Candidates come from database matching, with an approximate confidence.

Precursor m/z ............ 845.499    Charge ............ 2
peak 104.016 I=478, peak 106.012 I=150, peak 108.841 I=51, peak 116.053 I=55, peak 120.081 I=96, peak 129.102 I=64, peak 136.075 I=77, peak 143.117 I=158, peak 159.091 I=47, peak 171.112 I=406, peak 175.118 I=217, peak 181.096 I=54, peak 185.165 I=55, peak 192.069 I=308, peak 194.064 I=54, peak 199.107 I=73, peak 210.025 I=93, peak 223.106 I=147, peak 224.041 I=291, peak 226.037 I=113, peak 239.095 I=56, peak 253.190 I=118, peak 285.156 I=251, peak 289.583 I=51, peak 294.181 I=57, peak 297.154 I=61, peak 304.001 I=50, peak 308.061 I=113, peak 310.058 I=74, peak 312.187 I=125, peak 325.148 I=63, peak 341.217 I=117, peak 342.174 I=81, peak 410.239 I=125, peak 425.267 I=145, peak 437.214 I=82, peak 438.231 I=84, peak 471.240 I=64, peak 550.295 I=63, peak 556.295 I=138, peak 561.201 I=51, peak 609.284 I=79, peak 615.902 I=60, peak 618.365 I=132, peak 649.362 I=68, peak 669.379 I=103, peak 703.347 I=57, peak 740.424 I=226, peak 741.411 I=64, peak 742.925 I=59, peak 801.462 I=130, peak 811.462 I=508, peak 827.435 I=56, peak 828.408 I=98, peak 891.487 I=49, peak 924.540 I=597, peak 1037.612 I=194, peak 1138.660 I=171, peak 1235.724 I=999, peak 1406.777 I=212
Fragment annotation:
143.117 a2
171.112 b2
175.118 y1
181.096 internal PT-18
199.107 internal PT
285.156 internal IGN
341.217 b4
425.267 y3
438.231 b5-17
556.295 y4
618.365 y11^2
669.379 y5
740.424 y6
801.462 y15-17^2
811.462 y7
924.540 y8
1037.612 y9
1138.660 y10
1235.724 y11
1406.777 y13
First choice: AVIGNPTLIAAIMLHR, high, 99%
Calculated mass: 1688.9760 Da
Share of listed intensity explained: 56%
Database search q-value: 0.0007

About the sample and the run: Peptides were generated by digestion with trypsin. The peptides were measured on Q Exactive HF.